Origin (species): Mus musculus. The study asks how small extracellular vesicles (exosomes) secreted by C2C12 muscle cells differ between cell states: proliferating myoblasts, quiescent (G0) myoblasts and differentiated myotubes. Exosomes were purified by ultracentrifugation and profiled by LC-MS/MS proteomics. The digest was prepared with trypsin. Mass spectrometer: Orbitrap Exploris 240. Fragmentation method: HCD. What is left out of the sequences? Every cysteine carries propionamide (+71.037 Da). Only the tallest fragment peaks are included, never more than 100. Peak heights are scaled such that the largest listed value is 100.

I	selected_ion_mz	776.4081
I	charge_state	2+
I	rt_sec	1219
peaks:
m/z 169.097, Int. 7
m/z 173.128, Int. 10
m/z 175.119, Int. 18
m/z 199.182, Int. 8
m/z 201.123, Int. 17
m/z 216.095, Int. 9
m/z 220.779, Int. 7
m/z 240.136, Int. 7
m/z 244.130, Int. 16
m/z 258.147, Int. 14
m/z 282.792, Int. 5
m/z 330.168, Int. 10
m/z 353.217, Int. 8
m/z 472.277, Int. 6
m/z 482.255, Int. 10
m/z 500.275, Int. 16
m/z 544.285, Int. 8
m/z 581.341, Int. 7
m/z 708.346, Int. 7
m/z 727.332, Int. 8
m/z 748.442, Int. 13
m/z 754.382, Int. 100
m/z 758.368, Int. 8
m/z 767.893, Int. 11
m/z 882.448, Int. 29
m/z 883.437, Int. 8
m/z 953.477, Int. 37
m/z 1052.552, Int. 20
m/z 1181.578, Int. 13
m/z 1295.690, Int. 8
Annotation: y1 +R (175.12) | y8 (754.38) | y9 +Q (882.45) | y10 +A (953.48) | y11 +V (1052.55) | y12 +E (1181.58) | b3 +AVS (258.15) | b5 +LE (500.28) | b3-18 (240.14) | b4-18 (353.22) | b5-18 (482.26) | b6-18 (581.34) | a5 (472.28) | p-17^2 (767.89) | int. SL-28 (173.13) | int. SL (201.12) | int. SLE (330.17)
Sequences that fit:
1. AVSLEVAQPGPSSGPR (prob. 90%)
Mods: none | Elemental formula: C66H110N20O23 | Calculated mass: 1550.8053 Da | Mass error: -2.3 ppm | Share of listed intensity explained: 75% | Neutral mass: 1550.802 Da | Order not shown by the fragments: A1-S3, P9-P15